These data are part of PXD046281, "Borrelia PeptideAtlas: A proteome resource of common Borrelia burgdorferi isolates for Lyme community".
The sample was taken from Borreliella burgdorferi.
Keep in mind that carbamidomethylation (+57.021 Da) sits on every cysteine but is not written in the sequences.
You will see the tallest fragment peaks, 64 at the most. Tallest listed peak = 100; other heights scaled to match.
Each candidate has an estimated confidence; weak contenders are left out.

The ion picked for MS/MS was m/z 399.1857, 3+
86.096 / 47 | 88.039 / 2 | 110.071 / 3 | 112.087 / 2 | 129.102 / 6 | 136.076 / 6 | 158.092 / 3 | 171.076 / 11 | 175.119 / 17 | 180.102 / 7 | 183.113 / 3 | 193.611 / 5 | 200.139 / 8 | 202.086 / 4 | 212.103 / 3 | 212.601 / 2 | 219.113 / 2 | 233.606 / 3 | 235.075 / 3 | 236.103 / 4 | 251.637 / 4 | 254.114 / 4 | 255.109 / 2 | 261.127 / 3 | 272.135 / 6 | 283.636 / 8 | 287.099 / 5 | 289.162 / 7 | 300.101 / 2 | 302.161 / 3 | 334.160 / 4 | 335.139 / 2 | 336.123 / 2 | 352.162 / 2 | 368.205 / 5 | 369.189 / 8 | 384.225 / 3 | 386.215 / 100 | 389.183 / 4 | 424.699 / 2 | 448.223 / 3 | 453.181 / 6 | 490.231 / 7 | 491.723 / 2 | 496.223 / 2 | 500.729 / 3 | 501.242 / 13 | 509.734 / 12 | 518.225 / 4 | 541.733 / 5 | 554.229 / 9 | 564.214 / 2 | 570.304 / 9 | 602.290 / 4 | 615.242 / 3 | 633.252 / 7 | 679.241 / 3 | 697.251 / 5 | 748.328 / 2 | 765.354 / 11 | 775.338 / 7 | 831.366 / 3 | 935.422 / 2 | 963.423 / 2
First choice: no reliable match